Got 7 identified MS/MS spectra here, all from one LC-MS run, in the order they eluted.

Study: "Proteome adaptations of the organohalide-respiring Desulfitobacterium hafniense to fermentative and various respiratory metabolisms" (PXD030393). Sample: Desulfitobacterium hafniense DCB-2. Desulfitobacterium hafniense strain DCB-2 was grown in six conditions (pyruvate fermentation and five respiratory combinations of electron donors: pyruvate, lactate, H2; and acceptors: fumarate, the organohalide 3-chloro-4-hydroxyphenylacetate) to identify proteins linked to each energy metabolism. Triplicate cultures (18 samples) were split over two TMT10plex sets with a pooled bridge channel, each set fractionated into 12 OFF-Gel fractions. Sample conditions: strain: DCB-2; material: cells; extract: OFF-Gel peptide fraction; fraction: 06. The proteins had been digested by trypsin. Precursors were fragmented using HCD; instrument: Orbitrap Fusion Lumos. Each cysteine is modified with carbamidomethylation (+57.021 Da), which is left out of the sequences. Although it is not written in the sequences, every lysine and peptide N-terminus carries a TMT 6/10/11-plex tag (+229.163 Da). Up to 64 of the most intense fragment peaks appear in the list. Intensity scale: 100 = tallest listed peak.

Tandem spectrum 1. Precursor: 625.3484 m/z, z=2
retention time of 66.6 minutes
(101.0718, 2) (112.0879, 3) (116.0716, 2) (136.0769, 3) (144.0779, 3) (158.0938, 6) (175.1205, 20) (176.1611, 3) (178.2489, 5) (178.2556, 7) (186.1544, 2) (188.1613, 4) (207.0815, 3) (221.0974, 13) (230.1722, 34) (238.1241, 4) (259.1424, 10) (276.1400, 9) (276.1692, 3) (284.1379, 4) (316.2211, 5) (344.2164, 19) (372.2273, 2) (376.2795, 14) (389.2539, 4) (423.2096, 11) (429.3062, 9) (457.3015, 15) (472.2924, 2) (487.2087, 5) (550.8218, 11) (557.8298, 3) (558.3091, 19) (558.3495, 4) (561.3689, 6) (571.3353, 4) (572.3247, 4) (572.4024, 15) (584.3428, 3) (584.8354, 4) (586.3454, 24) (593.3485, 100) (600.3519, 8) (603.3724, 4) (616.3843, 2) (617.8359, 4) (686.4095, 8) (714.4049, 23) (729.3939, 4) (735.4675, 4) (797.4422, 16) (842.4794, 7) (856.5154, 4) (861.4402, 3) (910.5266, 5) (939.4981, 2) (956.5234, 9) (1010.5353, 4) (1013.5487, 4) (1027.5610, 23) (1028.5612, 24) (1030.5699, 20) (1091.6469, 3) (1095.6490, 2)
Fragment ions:
- y1 +R, 175.1205
- y2 +T, 276.1692
- y3 +L, 389.2539
- b1 +N, 344.2164
- b2 +I, 457.3015
- b3 +E, 586.3454
- b4 +Q, 714.4049
- b5 +M(+15.99), 861.4402
- y1-NH3, 158.0938
- y2-NH3, 259.1424
- y3-NH3, 372.2273
- y4-CH4SO, 472.2924
- y5-CH4SO, 600.3519
- y6-CH4SO, 729.3939
- y7-CH4SO, 842.4794
- b5-CH4SO, 797.4422
- b6-CH4SO, 910.5266
- b6-H2O, 956.5234
- a1, 316.2211
- a2, 429.3062
- a3, 558.3495
- a4, 686.4095
- parent-CH4SO++, 593.3485
- imm Q, 101.0718
- imm R-NH3, 112.0879
- cleaved tag, 230.1722
Interpretation: NIEQM(+15.99)LTR
Confidence in the match: 99%
Elemental formula: C49[13C]4H93N14[15N]O17S
Theoretical neutral mass: 1248.6699 Da
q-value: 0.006
Protein: Methyl-accepting chemotaxis sensory transducer (Dhaf_4636, B8FXN6)
Protein's organism: Desulfitobacterium hafniense
Residues the ladder does not order: none

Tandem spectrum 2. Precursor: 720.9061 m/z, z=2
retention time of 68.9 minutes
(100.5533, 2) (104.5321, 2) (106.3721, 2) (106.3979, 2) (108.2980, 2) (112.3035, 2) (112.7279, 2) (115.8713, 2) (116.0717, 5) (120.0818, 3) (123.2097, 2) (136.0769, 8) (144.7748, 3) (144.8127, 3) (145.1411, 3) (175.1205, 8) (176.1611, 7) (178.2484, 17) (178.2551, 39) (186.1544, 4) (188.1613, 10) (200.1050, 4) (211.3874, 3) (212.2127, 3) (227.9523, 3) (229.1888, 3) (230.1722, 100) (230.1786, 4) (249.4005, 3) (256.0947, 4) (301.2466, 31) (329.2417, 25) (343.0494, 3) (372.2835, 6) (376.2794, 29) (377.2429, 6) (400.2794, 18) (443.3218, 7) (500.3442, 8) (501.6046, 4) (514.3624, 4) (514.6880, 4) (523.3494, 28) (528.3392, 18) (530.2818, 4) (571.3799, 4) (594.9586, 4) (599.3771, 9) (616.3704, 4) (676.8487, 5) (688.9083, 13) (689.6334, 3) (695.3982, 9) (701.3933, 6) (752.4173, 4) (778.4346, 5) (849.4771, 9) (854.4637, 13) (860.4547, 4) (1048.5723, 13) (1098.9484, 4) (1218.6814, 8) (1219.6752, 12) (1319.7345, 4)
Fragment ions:
- y1 +K, 376.2794
- y2 +F, 523.3494
- y4 +GD, 695.3982
- b1 +V, 329.2417
- b2 +A, 400.2794
- b3 +Q, 528.3392
- b4 +A, 599.3771
- y5-CH4SO, 778.4346
- y6-CH4SO, 849.4771
- y8-CH4SO, 1048.5723
- b7-CH4SO, 854.4637
- a1, 301.2466
- a2, 372.2835
- a3, 500.3442
- a4, 571.3799
- parent-CH4SO++, 688.9083
- imm F, 120.0818
- cleaved tag, 230.1722
Interpretation: VAQAM(+15.99)GDFK
Confidence in the match: 99%
Elemental formula: C58[13C]8H107N13[15N]2O18S
Theoretical neutral mass: 1439.7848 Da
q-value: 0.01
Protein: Putative cell wall binding repeat 2-containing protein (Dhaf_2155, B8FS51)
Protein's organism: Desulfitobacterium hafniense
Residues the ladder does not order: G6-D7

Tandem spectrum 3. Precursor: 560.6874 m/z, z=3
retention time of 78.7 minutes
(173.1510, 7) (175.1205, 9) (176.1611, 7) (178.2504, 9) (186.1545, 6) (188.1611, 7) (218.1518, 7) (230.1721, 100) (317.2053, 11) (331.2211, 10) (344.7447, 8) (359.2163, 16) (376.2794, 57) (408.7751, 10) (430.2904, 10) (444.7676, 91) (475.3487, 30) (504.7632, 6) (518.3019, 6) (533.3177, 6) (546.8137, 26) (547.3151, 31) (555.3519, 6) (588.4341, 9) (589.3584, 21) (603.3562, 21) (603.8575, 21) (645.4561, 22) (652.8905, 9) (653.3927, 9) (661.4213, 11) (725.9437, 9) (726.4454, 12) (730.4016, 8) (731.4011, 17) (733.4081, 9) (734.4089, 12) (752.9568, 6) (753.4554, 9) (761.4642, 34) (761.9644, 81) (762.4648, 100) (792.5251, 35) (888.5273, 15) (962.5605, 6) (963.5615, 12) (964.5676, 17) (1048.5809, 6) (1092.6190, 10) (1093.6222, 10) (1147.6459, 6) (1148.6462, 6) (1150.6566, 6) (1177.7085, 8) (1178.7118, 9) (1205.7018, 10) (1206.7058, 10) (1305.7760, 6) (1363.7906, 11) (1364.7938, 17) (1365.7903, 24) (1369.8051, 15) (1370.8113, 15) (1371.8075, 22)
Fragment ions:
- y1 +K, 376.2794
- y2 +V, 475.3487
- y3 +L, 588.4341
- y4 +G, 645.4561
- y5 +F, 792.5251
- y7 +GD, 964.5676
- y8++ +K, 661.4213
- b1 +E, 359.2163
- b4 +KGD, 888.5273
- b4++, 444.7676
- b5++ +F, 518.3019
- b6 +G, 1092.6190
- b6++, 546.8137
- b7 +L, 1205.7018
- b7++, 603.3562
- b8++ +V, 652.8905
- a1, 331.2211
- a7, 1177.7085
- cleaved tag, 230.1721
- b6++ 13C, 547.3151
- b7++ 13C, 603.8575
- b8++ 13C, 653.3927
- b6 13C, 1093.6222
- a7 13C, 1178.7118
- b7 13C, 1206.7058
Interpretation: EKGDFGLVK
Confidence in the match: 99%
Elemental formula: C69[13C]12H133N14[15N]3O20
Theoretical neutral mass: 1679.0226 Da
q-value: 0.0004
Protein: Superoxide dismutase (Dhaf_1236, B8G178)
Protein's organism: Desulfitobacterium hafniense
Residues the ladder does not order: G3-D4

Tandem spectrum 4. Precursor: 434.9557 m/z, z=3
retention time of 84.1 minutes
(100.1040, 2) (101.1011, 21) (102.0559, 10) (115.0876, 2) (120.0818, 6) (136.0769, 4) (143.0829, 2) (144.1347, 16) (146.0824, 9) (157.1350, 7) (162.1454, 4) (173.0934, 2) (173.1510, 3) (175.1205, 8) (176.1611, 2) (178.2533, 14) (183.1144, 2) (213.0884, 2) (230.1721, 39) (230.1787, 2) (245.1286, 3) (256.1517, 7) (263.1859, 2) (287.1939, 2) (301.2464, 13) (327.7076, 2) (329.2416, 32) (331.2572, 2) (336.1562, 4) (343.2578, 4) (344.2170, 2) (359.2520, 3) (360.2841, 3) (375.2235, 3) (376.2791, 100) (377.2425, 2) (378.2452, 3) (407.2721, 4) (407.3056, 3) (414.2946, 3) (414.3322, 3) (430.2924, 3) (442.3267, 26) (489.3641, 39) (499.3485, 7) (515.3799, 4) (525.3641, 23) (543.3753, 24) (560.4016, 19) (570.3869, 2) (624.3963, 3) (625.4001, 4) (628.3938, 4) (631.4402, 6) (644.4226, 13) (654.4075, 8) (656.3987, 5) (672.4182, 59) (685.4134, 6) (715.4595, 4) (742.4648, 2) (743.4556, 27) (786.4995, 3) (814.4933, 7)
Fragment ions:
- y1 +K, 376.2791
- y2 +I, 489.3641
- y3 +A, 560.4016
- y4 +A, 631.4402
- b1 +V, 329.2416
- b2 +L, 442.3267
- b3 +T, 543.3753
- b4 +E, 672.4182
- b5 +A, 743.4556
- b6 +A, 814.4933
- y1-NH3, 359.2520
- b3-H2O, 525.3641
- b4-H2O, 654.4075
- a1, 301.2464
- a2, 414.3322
- a3, 515.3799
- a4, 644.4226
- a5, 715.4595
- a6, 786.4995
- internal AA-CO, 115.0876
- internal AA, 143.0829
- imm E, 102.0559
- cleaved tag, 230.1721
Interpretation: VLTEAAIK
Confidence in the match: 99%
Elemental formula: C54[13C]8H109N11[15N]2O16
Theoretical neutral mass: 1301.8324 Da
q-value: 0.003
Protein: DNA-directed RNA polymerase subunit beta' (rpoC, Q250N9)
Protein's organism: Desulfitobacterium hafniense
Residues the ladder does not order: none

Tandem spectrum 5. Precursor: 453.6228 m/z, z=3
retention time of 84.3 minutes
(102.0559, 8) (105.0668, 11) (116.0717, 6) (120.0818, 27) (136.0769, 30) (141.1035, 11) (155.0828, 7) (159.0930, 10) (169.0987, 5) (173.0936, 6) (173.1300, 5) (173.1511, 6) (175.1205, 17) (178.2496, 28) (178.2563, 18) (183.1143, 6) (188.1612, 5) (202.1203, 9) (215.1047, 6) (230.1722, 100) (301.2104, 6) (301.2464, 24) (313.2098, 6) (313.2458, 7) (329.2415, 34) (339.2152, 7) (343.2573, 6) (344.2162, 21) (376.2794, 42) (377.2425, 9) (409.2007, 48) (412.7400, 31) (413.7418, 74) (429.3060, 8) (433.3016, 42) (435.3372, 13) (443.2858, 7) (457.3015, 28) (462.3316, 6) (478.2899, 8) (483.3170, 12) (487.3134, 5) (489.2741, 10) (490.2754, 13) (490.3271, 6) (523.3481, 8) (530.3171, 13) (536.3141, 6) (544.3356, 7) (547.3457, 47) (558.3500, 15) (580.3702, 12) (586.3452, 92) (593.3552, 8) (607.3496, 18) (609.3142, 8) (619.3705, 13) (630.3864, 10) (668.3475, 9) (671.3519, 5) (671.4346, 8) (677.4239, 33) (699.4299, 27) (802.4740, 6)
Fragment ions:
- y1 +K, 376.2794
- y2 +G, 433.3016
- y3 +N, 547.3457
- b1 +N, 344.2162
- b2 +L, 457.3015
- b3 +E, 586.3452
- b4 +L, 699.4299
- y3-NH3, 530.3171
- a2, 429.3060
- a3, 558.3500
- a4, 671.4346
- imm E, 102.0559
- cleaved tag, 230.1722
Interpretation: NLELINGK
Confidence in the match: 99%
Elemental formula: C55[13C]8H109N13[15N]2O17
Theoretical neutral mass: 1357.8335 Da
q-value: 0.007
Protein: Putative ATP-dependent helicase (Dhaf_4009, B8FT03)
Protein's organism: Desulfitobacterium hafniense
Residues the ladder does not order: none

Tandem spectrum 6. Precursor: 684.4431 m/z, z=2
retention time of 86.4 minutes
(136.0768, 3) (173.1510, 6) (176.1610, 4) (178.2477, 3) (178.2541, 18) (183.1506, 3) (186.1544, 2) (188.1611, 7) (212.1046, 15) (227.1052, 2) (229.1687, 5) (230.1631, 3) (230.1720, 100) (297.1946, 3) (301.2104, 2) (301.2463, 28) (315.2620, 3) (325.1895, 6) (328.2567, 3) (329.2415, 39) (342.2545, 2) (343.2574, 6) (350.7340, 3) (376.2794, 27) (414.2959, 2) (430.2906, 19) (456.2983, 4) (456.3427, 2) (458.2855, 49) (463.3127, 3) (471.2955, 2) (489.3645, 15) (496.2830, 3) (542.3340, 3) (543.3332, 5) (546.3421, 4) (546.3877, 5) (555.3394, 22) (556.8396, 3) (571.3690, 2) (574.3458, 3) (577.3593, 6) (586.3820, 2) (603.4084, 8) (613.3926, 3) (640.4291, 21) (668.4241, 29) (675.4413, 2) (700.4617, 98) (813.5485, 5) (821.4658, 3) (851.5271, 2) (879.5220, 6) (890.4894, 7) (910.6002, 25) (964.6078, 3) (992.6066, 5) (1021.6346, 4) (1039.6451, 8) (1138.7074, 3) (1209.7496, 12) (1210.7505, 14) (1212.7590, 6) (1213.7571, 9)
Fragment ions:
- y1 +K, 376.2794
- y2 +I, 489.3645
- y3 +N, 603.4084
- y4 +P, 700.4617
- y4++, 350.7340
- y5 +I, 813.5485
- y6 +P, 910.6002
- y7 +E, 1039.6451
- b1 +V, 329.2415
- b2 +E, 458.2855
- b3 +P, 555.3394
- b4 +I, 668.4241
- b6 +PN, 879.5220
- b7 +I, 992.6066
- y3-NH3, 586.3820
- y7-H2O, 1021.6346
- a1, 301.2463
- a2, 430.2906
- a4, 640.4291
- a6, 851.5271
- a7, 964.6078
- parent-H2O++, 675.4413
- internal PN, 212.1046
- internal EP, 227.1052
- internal IPN, 325.1895
- cleaved tag, 230.1720
Interpretation: VEPIPNIK
Confidence in the match: 99%
Elemental formula: C58[13C]8H112N12[15N]2O16
Theoretical neutral mass: 1366.8590 Da
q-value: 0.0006
Protein: YbbR family protein (Dhaf_0833, B8FX10)
Protein's organism: Desulfitobacterium hafniense
Residues the ladder does not order: none

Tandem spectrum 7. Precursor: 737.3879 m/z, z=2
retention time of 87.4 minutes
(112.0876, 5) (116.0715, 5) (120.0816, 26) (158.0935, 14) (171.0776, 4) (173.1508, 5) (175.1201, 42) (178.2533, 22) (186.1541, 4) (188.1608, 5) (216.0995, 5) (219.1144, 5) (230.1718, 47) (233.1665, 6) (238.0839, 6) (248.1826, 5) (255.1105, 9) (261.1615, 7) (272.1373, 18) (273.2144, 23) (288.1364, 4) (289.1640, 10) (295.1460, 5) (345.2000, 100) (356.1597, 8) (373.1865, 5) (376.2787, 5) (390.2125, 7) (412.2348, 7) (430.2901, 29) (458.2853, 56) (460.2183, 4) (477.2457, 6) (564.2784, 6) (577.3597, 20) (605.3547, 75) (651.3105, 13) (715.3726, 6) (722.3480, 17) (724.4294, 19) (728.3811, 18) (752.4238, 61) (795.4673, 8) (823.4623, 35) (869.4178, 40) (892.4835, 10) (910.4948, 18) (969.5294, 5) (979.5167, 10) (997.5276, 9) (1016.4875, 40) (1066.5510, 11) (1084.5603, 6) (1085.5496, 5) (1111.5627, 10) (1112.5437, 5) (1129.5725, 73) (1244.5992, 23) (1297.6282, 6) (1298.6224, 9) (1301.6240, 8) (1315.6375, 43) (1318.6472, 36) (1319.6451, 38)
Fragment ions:
- y1 +R, 175.1201
- y2 +N, 289.1640
- y3 +T, 390.2125
- y4 +S, 477.2457
- y5 +S, 564.2784
- y6 +S, 651.3105
- y7 +A, 722.3480
- y8 +F, 869.4178
- y9 +F, 1016.4875
- y10 +L, 1129.5725
- b1 +D, 345.2000
- b2 +L, 458.2853
- b3 +F, 605.3547
- b4 +F, 752.4238
- b5 +A, 823.4623
- b6 +S, 910.4948
- b7 +S, 997.5276
- b8 +S, 1084.5603
- y1-NH3, 158.0935
- y2-NH3, 272.1373
- y3-NH3, 373.1865
- y4-NH3, 460.2183
- y10-H2O, 1111.5627
- y10-NH3, 1112.5437
- b6-H2O, 892.4835
- b7-H2O, 979.5167
- b8-H2O, 1066.5510
- a2, 430.2901
- a3, 577.3597
- a4, 724.4294
- a5, 795.4673
- a7, 969.5294
- parent-H2O++, 728.3811
- internal TN, 216.0995
- internal FA, 219.1144
- internal LF-CO, 233.1665
- internal LF, 261.1615
- internal FF, 295.1460
- imm R-NH3, 112.0876
- imm F, 120.0816
- cleaved tag, 230.1718
Interpretation: DLFFASSSTNR
Confidence in the match: 99%
Elemental formula: C62[13C]4H101N16[15N]O21
Theoretical neutral mass: 1472.7462 Da
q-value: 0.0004
Protein: DEAD/DEAH box helicase domain protein (Dhaf_0631, B8FV51)
Protein's organism: Desulfitobacterium hafniense
Residues the ladder does not order: none